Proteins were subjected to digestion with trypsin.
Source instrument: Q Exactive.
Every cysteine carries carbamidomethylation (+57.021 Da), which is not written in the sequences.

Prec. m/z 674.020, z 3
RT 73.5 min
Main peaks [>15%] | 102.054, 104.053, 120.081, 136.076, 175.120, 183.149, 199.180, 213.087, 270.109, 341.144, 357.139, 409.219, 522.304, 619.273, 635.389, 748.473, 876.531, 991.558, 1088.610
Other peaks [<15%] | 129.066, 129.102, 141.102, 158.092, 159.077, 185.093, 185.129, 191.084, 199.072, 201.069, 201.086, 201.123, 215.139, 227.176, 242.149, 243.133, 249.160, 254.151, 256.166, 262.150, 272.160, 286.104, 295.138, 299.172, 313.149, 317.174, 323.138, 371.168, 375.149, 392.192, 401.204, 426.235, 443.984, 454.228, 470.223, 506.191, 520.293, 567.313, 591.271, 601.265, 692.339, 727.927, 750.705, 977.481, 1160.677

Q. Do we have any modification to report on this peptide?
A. No modification to report.

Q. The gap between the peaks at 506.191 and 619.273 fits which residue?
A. They sit 113.082 apart, and that matches leucine or isoleucine (L/I) (residue mass 113.084).

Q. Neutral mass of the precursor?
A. 2019.038 Da [(m/z − 1.00728) × 3].

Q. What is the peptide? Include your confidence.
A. MSESAIIEAPDGALIIFSR
Estimated probability: 0.99

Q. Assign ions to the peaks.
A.
1088.610: y10+
522.304: y4+
635.389: y5+
876.531: y8+
748.473: y6+
102.054: imm(E)
213.087: int PD
270.109: int PDG
409.219: y3+
175.120: y1+
120.081: imm(F)
991.558: y9+
341.144: int APDG
199.180: int II-CO
104.053: imm(M)
619.273: b6+
454.228: int PDGAL
243.133: int IE
506.191: b5+
201.086: int EA
375.149: int SESA
185.093: int PD-CO
601.265: b6-H2O+
567.313: int PDGALI
272.160: int SAI
262.150: y2+
401.204: int ESAI
215.139: int IE-CO
227.176: int II
254.151: int SAI-H2O
392.192: y3-NH3+
158.092: y1-NH3+
185.129: int AI
242.149: int GAL
191.084: a2+
159.077: int SA
129.066: int GA
201.069: b2-H2O+

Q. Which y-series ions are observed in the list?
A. y1, y2, y3, y4, y5, y6, y8, y9 and y10.